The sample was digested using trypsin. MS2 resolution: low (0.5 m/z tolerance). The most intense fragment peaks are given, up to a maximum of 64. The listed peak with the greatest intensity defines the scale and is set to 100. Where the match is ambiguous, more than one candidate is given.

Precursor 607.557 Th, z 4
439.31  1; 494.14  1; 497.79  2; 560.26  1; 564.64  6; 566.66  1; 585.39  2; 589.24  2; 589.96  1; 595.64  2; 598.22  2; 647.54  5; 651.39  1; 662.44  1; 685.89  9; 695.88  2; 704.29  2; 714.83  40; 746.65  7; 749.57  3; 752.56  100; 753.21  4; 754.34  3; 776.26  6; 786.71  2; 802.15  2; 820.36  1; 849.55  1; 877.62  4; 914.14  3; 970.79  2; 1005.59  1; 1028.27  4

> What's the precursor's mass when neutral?
2426.199 Da, where the mass equals 4 times (m/z − 1.00728).

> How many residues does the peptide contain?
Peptide length = 21 residues.

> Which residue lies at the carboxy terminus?
It is lysine (K).

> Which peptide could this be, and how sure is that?
TALSDIEVIHEDVQGAFYHFK[+8.0142]
Certainty: 0.99
Competing matches: nothing close

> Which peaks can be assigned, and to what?
y5 (749.57), y7 (877.62), y16 2+ (970.79), y16 3+ (647.54), y17 2+ (1028.27), y17 3+ (685.89), y18 3+ (714.83), y19 3+ (752.56)

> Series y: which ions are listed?
y5, y7, y16, y17, y18 and y19.

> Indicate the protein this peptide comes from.
Valine--tRNA ligase (valS, A6QHJ8), residues 182 to 202.

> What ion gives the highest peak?
The identity of the m/z 752.56 peak is y19 3+: the last 19 residues (LSDIEVIHEDVQGAFYHFK), charge 3+.